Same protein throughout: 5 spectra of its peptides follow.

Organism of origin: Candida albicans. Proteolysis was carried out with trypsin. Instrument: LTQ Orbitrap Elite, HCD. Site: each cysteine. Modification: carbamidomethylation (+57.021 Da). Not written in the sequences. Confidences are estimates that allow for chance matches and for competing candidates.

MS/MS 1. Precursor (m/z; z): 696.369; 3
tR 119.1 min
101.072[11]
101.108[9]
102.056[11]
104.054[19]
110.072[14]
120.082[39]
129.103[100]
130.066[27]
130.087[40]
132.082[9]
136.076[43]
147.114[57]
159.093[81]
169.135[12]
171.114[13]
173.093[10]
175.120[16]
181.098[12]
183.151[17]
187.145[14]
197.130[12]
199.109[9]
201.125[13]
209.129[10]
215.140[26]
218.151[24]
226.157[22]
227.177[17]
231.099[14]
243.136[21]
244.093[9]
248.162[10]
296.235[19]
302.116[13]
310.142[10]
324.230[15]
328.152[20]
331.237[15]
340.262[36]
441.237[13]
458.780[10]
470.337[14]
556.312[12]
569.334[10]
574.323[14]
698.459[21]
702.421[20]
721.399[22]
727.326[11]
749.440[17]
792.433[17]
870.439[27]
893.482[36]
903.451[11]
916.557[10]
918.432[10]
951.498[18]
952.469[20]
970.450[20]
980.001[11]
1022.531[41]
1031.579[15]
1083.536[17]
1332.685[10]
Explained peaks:
immonium Q 101.07
a1 101.11
immonium E 102.06
y1-H2O 129.10
y1-NH3 130.09
y1 147.11
immonium W 159.09
y2-NH3 201.13
b2-NH3 209.13
y2 218.15
b2 226.16
PTE-H2O internal 310.14
PTE internal 328.15
y3 331.24
PTEL internal 441.24
y8²⁺ 458.78
y5-H2O 556.31
b5 569.33
y5 574.32
y6 702.42
b7 870.44
y8 916.56
y16²⁺ 980.00
y9 1031.58
y11 1332.69
Peptide: KPTELWDWDTLKQDLAK
Certainty: almost certain

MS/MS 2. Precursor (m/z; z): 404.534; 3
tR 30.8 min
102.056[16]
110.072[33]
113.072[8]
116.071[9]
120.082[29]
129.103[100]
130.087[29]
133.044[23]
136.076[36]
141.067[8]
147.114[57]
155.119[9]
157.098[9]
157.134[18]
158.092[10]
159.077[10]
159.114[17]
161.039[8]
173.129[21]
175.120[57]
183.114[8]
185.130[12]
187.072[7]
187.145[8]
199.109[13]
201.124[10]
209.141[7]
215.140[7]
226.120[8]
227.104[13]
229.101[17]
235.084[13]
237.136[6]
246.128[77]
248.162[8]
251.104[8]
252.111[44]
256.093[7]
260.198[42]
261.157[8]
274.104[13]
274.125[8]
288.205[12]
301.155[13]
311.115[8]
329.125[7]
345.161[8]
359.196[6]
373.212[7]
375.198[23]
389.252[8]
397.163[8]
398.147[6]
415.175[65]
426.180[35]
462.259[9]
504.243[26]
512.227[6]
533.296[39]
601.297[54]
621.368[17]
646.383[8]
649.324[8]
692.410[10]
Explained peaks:
immonium E 102.06
immonium H 110.07
immonium Y 136.08
y1-NH3 158.09
y1 175.12
b2-NH3 235.08
b2 252.11
y5²⁺ 301.16
y3 375.20
b3-H2O 397.16
b3-NH3 398.15
b3 415.18
y4 504.24
b4 512.23
y5 601.30
Peptide: NHYPVPEAER
Certainty: almost certain
Further peaks fit a co-eluting peptide: CLASDIK/2 at m/z 403.71, with y1 147.11, y2 260.20, b2 274.13, b3 345.16, y4 462.26, y5 533.30, y6 646.38

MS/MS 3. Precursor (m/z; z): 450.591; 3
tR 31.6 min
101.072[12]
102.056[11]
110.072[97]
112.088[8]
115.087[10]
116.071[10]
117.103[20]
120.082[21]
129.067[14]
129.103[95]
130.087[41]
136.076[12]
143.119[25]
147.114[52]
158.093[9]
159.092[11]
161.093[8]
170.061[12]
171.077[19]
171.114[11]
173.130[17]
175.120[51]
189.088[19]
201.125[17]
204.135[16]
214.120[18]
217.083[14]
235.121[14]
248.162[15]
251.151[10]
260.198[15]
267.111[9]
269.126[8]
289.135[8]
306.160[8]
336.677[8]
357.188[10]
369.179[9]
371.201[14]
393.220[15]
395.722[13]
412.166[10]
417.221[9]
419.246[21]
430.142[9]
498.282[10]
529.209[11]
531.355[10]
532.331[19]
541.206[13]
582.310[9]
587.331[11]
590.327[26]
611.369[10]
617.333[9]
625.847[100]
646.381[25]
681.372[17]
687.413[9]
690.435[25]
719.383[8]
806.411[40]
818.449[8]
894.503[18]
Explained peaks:
immonium Q 101.07
immonium E 102.06
immonium H 110.07
immonium R-NH3 112.09
a2 143.12
y1-NH3 158.09
b2 171.11
y1 175.12
y2-NH3 289.14
y2 306.16
AER internal 357.19
y3 419.25
y4 532.33
y9²⁺ 590.33
y10-NH3²⁺ 617.33
y10²⁺ 625.85
b6 681.37
y7 894.50
Peptide: VAERPQHLIMR
Certainty: almost certain

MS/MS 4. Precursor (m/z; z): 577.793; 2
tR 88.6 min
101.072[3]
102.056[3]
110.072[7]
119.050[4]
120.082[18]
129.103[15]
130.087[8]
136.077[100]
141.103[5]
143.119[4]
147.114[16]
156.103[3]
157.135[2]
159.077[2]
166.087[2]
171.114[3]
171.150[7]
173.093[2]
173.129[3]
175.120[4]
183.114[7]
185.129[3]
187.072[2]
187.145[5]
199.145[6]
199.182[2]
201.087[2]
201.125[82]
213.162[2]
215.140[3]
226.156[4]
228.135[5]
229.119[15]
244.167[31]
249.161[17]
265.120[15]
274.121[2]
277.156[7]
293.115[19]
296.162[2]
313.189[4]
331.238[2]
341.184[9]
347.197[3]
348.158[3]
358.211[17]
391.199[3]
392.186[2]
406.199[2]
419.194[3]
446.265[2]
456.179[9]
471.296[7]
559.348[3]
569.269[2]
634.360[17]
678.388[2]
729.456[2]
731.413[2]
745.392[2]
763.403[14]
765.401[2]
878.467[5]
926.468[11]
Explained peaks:
immonium E 102.06
y1-H2O 129.10
y1-NH3 130.09
immonium Y 136.08
y1 147.11
a2 201.13
y2-H2O 226.16
IN internal 228.14
b2 229.12
y2 244.17
LY-CO internal 249.16
YE-CO internal 265.12
LY internal 277.16
YE internal 293.12
y3-NH3 341.18
y3 358.21
YIN internal 391.20
b3 392.19
LYE internal 406.20
YEY internal 456.18
y4 471.30
y5 634.36
y6-H2O 745.39
y6 763.40
y7 926.47
Peptide: DLYEYINPK
Certainty: almost certain

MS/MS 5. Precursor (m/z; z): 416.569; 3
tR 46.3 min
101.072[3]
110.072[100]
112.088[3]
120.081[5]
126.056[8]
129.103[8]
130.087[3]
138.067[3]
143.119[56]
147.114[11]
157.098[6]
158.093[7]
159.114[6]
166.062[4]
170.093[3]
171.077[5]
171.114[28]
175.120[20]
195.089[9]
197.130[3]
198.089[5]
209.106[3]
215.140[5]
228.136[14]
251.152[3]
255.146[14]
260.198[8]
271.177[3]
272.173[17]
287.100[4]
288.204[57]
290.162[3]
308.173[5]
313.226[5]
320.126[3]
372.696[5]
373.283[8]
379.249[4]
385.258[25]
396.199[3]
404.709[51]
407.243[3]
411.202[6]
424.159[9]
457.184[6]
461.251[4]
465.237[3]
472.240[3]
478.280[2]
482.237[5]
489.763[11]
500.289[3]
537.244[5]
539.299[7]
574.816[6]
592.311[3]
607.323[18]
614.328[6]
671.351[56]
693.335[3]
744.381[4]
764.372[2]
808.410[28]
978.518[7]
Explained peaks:
immonium H 110.07
immonium R-NH3 112.09
VG-CO internal 129.10
a2 143.12
VG internal 157.10
y1-NH3 158.09
b2 171.11
y1 175.12
HG internal 195.09
AVG internal 228.14
IH internal 251.15
y2-NH3 255.15
y2 272.17
GND internal 287.10
GIH internal 308.17
y3 385.26
y7-NH3²⁺ 396.20
y7²⁺ 404.71
VGIH internal 407.24
HGND internal 424.16
y8²⁺ 461.25
y9²⁺ 489.76
y4 500.29
y10²⁺ 539.30
y11²⁺ 574.82
y5 614.33
y6 671.35
y7 808.41
y9 978.52
Peptide: VAVGIHGNDIPR
Certainty: almost certain

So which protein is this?
Ribonucleoside-diphosphate reductase (RNR1, Q5A0N3).

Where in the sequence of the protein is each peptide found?
DLYEYINPK (100-108), VAERPQHLIMR (163-173), VAVGIHGNDIPR (174-185), NHYPVPEAER (487-496), KPTELWDWDTLKQDLAK (577-593).

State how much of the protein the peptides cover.
59 of 854 amino acid residues (7%).